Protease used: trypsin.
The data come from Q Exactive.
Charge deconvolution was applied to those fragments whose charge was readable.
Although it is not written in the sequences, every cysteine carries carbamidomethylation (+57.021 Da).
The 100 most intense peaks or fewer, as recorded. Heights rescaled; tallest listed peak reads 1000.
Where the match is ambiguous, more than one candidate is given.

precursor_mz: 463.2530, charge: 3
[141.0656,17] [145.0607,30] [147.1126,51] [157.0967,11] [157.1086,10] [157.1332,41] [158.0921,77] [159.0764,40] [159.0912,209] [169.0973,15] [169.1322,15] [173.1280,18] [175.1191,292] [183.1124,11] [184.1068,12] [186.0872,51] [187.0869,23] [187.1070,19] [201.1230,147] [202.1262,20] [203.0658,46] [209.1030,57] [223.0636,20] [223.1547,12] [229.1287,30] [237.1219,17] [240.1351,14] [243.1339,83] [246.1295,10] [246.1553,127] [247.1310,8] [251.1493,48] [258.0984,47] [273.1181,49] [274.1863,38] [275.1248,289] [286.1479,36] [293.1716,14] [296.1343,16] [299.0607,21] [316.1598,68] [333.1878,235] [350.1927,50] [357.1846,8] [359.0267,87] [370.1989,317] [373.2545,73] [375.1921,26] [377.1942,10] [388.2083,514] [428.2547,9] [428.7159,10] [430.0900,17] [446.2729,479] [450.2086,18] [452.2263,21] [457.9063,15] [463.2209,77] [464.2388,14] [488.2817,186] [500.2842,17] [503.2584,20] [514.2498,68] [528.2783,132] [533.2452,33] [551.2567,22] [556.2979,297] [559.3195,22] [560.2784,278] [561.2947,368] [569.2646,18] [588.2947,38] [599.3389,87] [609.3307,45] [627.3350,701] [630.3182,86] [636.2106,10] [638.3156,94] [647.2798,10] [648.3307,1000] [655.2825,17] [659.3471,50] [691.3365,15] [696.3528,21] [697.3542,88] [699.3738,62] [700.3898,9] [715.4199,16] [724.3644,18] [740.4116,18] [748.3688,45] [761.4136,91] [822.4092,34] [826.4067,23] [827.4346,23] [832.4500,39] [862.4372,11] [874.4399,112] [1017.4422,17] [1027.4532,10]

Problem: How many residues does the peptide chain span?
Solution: Number of residues: 13.

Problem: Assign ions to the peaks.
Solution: 175.12 (y1 +R), 246.16 (y2 +A), 333.19 (y3 +S), 446.27 (y4 +I), 561.29 (y5 +D), 648.33 (y6 +S), 761.41 (y7 +I), 832.45 (y8 +A), 275.12 (b2 +HH), 388.21 (b3 +I), 243.13 (b4++ +P), 556.30 (b5 +A), 627.34 (b6 +A), 740.41 (b7 +I), 157.11 (y1-H2O), 158.09 (y1-NH3), 229.13 (y2-NH3), 316.16 (y3-NH3), 630.32 (y6-H2O), 370.20 (b3-H2O), 599.34 (a6), 141.07 (internal SA-H2O), 159.08 (internal SA), 169.10 (internal PA), 173.13 (internal IS-CO), 183.11 (internal IS-H2O), 201.12 (internal IS), 203.07 (internal SD), 223.15 (internal HI-CO), 240.14 (internal PAA), 251.15 (internal HI), 202.13 (internal IS 13C)

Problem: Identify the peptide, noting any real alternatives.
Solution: HHIPAAISDISAR (0.99)

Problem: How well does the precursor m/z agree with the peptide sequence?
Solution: The mass error is +0.3 ppm, as the calculated m/z is 463.2529.

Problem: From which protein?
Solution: Fatty acyl-CoA reductase (fard-1, Q9TZL9), residues 358 to 370.

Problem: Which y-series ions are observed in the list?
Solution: y1, y2, y3, y4, y5, y6, y7 and y8.